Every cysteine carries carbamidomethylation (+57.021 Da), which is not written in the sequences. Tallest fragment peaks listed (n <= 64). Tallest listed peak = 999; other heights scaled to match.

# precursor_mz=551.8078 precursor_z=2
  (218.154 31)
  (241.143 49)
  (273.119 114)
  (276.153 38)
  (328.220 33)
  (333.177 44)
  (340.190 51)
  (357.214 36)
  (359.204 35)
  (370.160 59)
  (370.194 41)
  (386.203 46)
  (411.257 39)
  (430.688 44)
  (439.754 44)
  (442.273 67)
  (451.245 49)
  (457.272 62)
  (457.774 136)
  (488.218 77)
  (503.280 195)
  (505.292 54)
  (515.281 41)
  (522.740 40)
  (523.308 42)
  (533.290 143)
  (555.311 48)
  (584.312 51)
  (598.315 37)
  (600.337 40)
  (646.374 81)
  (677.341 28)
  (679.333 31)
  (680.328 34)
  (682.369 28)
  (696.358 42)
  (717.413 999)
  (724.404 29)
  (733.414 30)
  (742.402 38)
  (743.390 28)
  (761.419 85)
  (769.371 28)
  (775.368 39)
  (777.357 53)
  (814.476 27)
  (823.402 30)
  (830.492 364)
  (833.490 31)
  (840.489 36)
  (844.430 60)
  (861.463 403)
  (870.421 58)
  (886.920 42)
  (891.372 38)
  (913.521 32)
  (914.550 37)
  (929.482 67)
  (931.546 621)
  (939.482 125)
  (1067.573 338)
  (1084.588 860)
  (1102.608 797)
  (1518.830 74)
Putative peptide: GNTLK[hydroxyisobutyryl]NIEK - 90%
Intensity explained: 48%
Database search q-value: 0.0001
Protein's organism: Mus musculus
Measured neutral mass: 1101.601 Da
Order taken from the database: N6-I7, E8-K9
Fragment ions:
  (218.154 31) <none>
  (241.143 49) <none>
  (273.119 114) <b3+>
  (276.153 38) <y2+>
  (328.220 33) <none>
  (333.177 44) <none>
  (340.190 51) <none>
  (357.214 36) <none>
  (359.204 35) <y5++>
  (370.160 59) <none>
  (370.194 41) <none>
  (386.203 46) <b4+>
  (411.257 39) <none>
  (430.688 44) <none>
  (439.754 44) <none>
  (442.273 67) <none>
  (451.245 49) <none>
  (457.272 62) <y7-H2O++>
  (457.774 136) <none>
  (488.218 77) <none>
  (503.280 195) <y4+>
  (505.292 54) <none>
  (515.281 41) <none>
  (522.740 40) <none>
  (523.308 42) <y8++>
  (533.290 143) <none>
  (555.311 48) <none>
  (584.312 51) <none>
  (598.315 37) <none>
  (600.337 40) <b5+>
  (646.374 81) <none>
  (677.341 28) <none>
  (679.333 31) <none>
  (680.328 34) <none>
  (682.369 28) <none>
  (696.358 42) <b6-H2O+>
  (717.413 999) <y5+>
  (724.404 29) <none>
  (733.414 30) <none>
  (742.402 38) <none>
  (743.390 28) <none>
  (761.419 85) <none>
  (769.371 28) <none>
  (775.368 39) <none>
  (777.357 53) <none>
  (814.476 27) <none>
  (823.402 30) <none>
  (830.492 364) <y6+>
  (833.490 31) <none>
  (840.489 36) <none>
  (844.430 60) <none>
  (861.463 403) <none>
  (870.421 58) <none>
  (886.920 42) <none>
  (891.372 38) <none>
  (913.521 32) <y7-H2O+>
  (914.550 37) <none>
  (929.482 67) <none>
  (931.546 621) <y7+>
  (939.482 125) <b8-NH3+>
  (1067.573 338) <none>
  (1084.588 860) <none>
  (1102.608 797) <precursor+>
  (1518.830 74) <none>

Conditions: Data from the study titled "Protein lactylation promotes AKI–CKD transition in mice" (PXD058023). The sample was sourced from Mus musculus. Conditions of this sample: material: kidney. Digestion protease: trypsin. Run on timsTOF Pro. The software merged each recognised isotope cluster into one peak at charge 1.